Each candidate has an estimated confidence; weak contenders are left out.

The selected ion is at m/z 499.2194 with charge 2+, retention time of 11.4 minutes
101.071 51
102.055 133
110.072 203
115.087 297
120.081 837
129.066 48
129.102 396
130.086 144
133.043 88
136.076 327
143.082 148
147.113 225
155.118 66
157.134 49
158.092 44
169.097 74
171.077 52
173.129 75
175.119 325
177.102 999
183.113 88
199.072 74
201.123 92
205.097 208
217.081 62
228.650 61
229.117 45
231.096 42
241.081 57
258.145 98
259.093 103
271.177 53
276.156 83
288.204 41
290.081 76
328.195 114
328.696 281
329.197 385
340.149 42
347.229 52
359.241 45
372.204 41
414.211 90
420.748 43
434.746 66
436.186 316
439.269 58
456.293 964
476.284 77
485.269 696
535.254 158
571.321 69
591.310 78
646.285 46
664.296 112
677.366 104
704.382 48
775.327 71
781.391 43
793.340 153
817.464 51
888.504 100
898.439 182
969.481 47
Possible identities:
- GFEEVC(cam)EK, probability 99%
Mods: carbamidomethylation on C6
Formula: C42H64N10O16S
Calculated mass: 996.4222 Da
Precursor mass error: +2.0 ppm
Explained intensity: 40%
Bond coverage: 6 of 7
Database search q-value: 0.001
Fragment annotation: 102.06 = E immonium, 120.08 = F immonium, 129.10 = y1-18, 130.09 = y1-17, 133.04 = C(cam) immonium, 147.11 = y1, 177.10 = a2, 205.10 = b2, 258.15 = y2-18, 276.16 = y2, 436.19 = y3, 535.25 = y4, 646.29 = y5-18, 664.30 = y5, 775.33 = y6-18, 793.34 = y6

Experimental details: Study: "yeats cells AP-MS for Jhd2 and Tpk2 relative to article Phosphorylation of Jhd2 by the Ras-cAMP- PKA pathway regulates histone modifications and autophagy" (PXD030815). Taxon: Saccharomyces cerevisiae. The study asks how glucose availability, via the Ras-cAMP-PKA pathway, regulates histone H3K4 trimethylation through phosphorylation of the demethylase Jhd2 by the PKA subunit Tpk2. Affinity purification-mass spectrometry of tagged Jhd2 and Tpk2 from yeast was used to find interacting proteins and to map Jhd2 phosphorylation sites (S321, S340). Conditions of this sample: material: affinity-purified protein complexes from cell lysate; medium: YPD rich medium; time: grown to OD600 1.0; extract: anti-FLAG or IgG bead affinity purification, on-bead trypsin digest. The digesting enzyme was trypsin. Fragmentation was carried out by HCD, with Q Exactive HF as the instrument.